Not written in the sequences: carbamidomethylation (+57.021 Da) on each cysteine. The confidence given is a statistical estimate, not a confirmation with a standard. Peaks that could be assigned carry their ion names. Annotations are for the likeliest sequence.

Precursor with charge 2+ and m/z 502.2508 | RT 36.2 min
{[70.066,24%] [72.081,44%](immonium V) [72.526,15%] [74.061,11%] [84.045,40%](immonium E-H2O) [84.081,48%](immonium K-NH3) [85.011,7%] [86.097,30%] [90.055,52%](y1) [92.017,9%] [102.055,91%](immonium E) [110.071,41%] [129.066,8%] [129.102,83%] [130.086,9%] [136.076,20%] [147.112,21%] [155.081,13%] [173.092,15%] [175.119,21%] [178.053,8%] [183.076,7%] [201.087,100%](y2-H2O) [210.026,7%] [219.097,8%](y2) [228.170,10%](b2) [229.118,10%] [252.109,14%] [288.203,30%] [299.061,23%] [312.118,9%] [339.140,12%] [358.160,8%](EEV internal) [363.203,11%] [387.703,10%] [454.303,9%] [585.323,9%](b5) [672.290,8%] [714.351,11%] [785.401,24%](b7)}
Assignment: VKEEVEAEA
Match confidence: fairly confident, 95%
Monoisotopic mass: 1002.4870 Da
Matched intensity: 47%
Bonds covered: 4 of 8
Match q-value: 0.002
Precursor neutral mass: 1002.487 Da
Residues whose order the peaks leave open: V1-K2, E3-V5, E6-A7

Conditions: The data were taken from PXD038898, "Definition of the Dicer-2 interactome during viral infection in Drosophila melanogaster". The analysed material came from Drosophila melanogaster. Sample details: material: whole adult flies; extract: anti-GFP immunoprecipitate. Protein digestion was performed with trypsin. Spectrometer: Q Exactive.